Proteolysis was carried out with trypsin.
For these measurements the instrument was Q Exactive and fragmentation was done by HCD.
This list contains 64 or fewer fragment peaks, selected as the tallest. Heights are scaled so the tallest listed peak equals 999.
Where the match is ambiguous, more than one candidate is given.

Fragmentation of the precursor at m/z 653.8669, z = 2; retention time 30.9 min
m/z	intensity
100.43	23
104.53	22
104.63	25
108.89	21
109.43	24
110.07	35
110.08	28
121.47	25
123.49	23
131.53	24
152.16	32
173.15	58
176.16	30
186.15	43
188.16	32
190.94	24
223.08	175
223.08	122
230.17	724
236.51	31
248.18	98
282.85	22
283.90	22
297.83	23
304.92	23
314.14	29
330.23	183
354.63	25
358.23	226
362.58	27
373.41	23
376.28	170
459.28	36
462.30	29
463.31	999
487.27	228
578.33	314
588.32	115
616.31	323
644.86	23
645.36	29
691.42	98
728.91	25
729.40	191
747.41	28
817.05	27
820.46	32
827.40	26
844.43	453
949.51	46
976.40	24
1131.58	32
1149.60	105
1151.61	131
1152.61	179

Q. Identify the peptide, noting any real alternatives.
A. [TMT6plex]-QEELN[Deamidated]SK[TMT6plex] [confident]

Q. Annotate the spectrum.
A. 463.31 y2; 230.17 intact tag; 844.43 b5; 616.31 b3; 578.33 y3; 487.27 b2; 358.23 b1; 729.40 b4; 330.23 a1; 376.28 y1; 588.32 a3; 691.42 y4; 949.51 y6; 459.28 a2; 820.46 y5; 645.36 precursor-H2O++ 13C; 827.40 b5-NH3; 644.86 precursor-H2O++

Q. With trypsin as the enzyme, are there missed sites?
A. Zero missed sites.